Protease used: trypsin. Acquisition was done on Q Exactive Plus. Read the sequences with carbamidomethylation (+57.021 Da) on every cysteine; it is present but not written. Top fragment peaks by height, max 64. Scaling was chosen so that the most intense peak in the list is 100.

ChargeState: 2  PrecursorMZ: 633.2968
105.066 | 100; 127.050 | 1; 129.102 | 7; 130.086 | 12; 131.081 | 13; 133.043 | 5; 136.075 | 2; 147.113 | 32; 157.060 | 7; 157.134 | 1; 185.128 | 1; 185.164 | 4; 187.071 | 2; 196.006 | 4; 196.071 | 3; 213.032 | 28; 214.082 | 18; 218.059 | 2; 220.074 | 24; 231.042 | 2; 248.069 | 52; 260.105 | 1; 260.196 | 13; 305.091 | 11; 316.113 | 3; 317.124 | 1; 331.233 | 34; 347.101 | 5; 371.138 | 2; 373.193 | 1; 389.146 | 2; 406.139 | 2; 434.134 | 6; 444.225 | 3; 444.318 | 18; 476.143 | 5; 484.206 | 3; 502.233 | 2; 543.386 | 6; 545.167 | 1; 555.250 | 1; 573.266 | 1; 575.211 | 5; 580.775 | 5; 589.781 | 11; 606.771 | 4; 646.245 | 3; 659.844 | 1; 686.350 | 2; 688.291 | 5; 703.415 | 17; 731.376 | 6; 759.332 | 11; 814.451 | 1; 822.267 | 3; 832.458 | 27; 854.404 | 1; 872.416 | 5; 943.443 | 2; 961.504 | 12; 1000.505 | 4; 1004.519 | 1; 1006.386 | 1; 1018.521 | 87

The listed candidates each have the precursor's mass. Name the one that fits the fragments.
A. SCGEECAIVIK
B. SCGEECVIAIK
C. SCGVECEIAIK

Answer: B

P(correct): 0.99
Matched peaks: 1018.521 -> y9, 248.069 -> b2, 331.233 -> y3, 147.113 -> y1, 832.458 -> y7, 220.074 -> a2, 444.318 -> y4, 703.415 -> y6, 260.196 -> y2, 961.504 -> y8, 130.086 -> y1-17, 589.781 -> y10^2, 305.091 -> b3, 129.102 -> y1-18, 434.134 -> b4, 543.386 -> y5, 347.101 -> CGE internal, 476.143 -> CGEE internal, 580.775 -> y10-18^2, 133.043 -> imm C(cam), 1000.505 -> y9-18, 444.225 -> CVIA internal, 316.113 -> GEE internal, 822.267 -> b7, 187.071 -> GE internal, 218.059 -> CG internal, 406.139 -> a4, 389.146 -> ECV internal, 371.138 -> ECV-18 internal, 502.233 -> ECVI internal, 545.167 -> b5-18, 373.193 -> CVI internal, 1006.386 -> b9, 260.105 -> CV internal, 814.451 -> y7-18, 185.128 -> IA internal, 157.134 -> IA-28 internal